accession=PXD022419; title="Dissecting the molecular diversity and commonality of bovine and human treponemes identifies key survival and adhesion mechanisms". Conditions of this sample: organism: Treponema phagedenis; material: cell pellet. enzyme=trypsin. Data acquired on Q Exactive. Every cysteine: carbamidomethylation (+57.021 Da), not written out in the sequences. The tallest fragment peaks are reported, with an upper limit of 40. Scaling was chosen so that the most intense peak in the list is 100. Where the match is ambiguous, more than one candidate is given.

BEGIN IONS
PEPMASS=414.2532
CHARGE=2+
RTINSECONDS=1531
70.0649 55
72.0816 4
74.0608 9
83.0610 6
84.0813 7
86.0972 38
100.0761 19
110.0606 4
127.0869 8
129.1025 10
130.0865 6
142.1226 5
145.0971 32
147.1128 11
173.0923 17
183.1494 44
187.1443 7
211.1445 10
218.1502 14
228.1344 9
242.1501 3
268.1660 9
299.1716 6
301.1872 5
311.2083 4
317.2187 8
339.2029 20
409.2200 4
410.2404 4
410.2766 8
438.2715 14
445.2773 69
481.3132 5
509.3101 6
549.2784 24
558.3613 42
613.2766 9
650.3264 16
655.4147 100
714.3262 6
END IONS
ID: ATPIGAVAK, 0.99
Modifications: none
Formula: C37H66N10O11
Error: +0.7 ppm
Intensity explained: 80%
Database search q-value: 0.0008
Order not shown by the fragments: A1-T2, G5-A6
Peak assignments: 70.0649 [Imm-P] | 72.0816 [Imm-V] | 74.0608 [Imm-T] | 84.0813 [Imm-K-NH3] | 86.0972 [Imm-L/I] | 129.1025 [y1-H2O] | 130.0865 [y1-NH3] | 145.0971 [a2] | 147.1128 [y1] | 173.0923 [b2] | 183.1494 [int(PI-CO)] | 211.1445 [int(PI)] | 218.1502 [y2] | 228.1344 [int(GAV)] | 242.1501 [a3] | 268.1660 [int(PIG)] | 299.1716 [int(GAVA)] | 317.2187 [y3] | 339.2029 [int(PIGA)] | 438.2715 [int(PIGAV)] | 445.2773 [y5] | 509.3101 [int(PIGAVA)] | 558.3613 [y6] | 655.4147 [y7]